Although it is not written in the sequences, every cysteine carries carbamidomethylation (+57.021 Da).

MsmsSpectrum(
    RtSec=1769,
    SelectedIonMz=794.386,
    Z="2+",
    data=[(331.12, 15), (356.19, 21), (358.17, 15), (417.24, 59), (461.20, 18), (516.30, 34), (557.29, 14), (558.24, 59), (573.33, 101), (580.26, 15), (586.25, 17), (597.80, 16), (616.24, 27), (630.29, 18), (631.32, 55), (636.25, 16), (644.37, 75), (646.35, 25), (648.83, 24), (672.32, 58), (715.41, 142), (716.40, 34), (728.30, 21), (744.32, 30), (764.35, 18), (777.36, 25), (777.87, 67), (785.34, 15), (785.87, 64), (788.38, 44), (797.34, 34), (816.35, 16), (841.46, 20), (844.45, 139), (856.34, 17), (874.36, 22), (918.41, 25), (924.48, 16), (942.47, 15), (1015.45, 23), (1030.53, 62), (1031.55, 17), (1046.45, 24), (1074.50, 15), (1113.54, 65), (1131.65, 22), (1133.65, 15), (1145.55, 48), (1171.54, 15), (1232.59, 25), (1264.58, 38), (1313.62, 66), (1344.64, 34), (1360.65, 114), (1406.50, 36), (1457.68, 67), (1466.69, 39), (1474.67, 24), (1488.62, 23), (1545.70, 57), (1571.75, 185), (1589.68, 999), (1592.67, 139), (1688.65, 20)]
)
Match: LNQSDWEAAGVLER, firm
Mods: none; Elemental formula: C68H106N20O24; Monoisotopic mass: 1586.7689 Da; Backbone bonds with an ion: 10 of 13; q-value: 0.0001; Protein: Gfo/Idh/MocA-like oxidoreductase N-terminal domain-containing protein (PDIGIT_LOCUS5740, A0A9W4UAZ2); Observed mass: 1586.757 Da; Stretches of unproven order: G10-V11, L12-R14
Annotated peaks: 417.24 is y3; 573.33 is y5; 644.37 is y6; 715.41 is y7; 844.45 is y8; 1030.53 is y9; 1145.55 is y10; 1232.59 is y11; 1360.65 is y12; 1474.67 is y13; 356.19 is b3; 558.24 is b5; 1015.45 is b9; 1171.54 is b11; 672.32 is y12-NH3^2+; 1457.68 is y13-NH3; 856.34 is b7-NH3; 785.87 is precursor-NH3^2+; 331.12 is int(QSD)

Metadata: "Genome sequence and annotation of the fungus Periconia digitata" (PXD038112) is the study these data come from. This sample is of Periconia digitata origin. Recorded for this sample: strain: Y3 (CNCM I-4278); material: mycelium. Proteolytic enzyme: trypsin. Instrument = timsTOF Pro.